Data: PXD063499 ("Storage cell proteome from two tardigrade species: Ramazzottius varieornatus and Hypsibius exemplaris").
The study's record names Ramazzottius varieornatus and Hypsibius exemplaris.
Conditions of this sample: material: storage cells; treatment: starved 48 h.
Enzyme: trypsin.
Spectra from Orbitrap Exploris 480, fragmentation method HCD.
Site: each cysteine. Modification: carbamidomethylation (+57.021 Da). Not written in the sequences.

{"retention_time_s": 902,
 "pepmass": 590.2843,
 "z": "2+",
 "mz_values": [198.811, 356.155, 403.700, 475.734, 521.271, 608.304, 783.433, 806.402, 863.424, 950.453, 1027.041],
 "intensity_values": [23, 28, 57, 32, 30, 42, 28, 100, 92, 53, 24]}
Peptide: AGTSGPTSTGTSR - 0.90
Modified residues: none | Chemical formula: C45H78N16O21 | Monoisotopic mass: 1178.5527 Da | Precursor mass error: +1.1 ppm | Intensity explained: 85% | Cleavages seen: 5 of 12 | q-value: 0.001 | From protein: SEA domain-containing protein (RvY_16129-2, A0A1D1VXD7) | Protein positions: 78-90 | Neutral mass: 1178.554 Da | Residues whose order the peaks leave open: A1-T3, P6-T7, T9-R13
Explained peaks:
m/z 521.271: y5
m/z 608.304: y6
m/z 806.402: y8
m/z 403.700: y8^2
m/z 863.424: y9
m/z 950.453: y10
m/z 475.734: y10^2
m/z 356.155: b5-H2O